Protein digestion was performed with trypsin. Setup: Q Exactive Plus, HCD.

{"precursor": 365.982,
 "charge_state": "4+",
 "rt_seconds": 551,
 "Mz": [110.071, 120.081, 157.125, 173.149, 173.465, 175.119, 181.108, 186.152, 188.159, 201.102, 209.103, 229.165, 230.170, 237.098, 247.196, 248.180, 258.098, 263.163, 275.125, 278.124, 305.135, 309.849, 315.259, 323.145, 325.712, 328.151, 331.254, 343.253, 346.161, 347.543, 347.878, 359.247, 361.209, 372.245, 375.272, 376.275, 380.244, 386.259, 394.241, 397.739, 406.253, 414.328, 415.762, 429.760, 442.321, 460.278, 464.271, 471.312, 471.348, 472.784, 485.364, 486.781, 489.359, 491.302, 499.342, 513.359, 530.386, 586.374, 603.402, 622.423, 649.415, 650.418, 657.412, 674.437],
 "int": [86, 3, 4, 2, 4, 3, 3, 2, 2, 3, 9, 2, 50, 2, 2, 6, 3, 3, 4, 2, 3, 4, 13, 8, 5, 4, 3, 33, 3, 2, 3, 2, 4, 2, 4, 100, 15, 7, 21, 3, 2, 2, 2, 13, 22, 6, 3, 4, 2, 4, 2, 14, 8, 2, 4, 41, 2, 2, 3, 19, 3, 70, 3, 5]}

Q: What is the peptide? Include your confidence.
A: (tmt)-IVAHHANIK(tmt)
Confidence: 99%
Could also be: none

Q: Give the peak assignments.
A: 110.071 = imm H, 181.108 = AH-CO internal, 209.103 = AH internal, 230.170 = cleaved tag, 263.163 = b5+++, 275.125 = HH internal, 315.259 = a1+, 323.145 = HAN internal, 325.712 = b4++, 343.253 = b1+, 346.161 = AHH internal, 359.247 = y1-NH3+, 376.275 = y1+, 394.241 = b5++, 397.739 = y5-NH3++, 406.253 = y5++, 414.328 = a2+, 429.760 = b6++, 442.321 = b2+, 471.348 = y2-H2O+, 485.364 = a3+, 486.781 = b7++, 489.359 = y2+, 513.359 = b3+, 586.374 = y3-NH3+, 603.402 = y3+, 622.423 = a4+, 650.418 = b4+, 657.412 = y4-NH3+, 674.437 = y4+